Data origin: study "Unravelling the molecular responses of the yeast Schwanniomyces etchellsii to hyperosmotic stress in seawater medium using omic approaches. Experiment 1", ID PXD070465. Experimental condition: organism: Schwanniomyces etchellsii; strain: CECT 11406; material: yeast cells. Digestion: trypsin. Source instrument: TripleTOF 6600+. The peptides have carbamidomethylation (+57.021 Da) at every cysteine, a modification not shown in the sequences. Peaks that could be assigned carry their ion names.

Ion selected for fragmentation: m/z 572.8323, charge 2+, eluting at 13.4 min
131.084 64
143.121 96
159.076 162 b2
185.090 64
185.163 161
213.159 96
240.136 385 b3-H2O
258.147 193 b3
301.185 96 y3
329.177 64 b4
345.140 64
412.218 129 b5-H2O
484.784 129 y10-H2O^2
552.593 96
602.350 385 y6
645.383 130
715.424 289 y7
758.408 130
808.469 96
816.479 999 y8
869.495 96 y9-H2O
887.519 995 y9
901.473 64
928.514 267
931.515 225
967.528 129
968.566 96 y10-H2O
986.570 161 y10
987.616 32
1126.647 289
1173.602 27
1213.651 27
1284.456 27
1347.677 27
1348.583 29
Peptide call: GTVATITTVGPK
Estimated probability: 99%
Mods: none
Calculated monoisotopic mass: 1143.6499 Da
Intensity explained: 66%
Precursor neutral mass: 1143.650 Da
Stretches of unproven order: G1-T2, T7-V9, G10-K12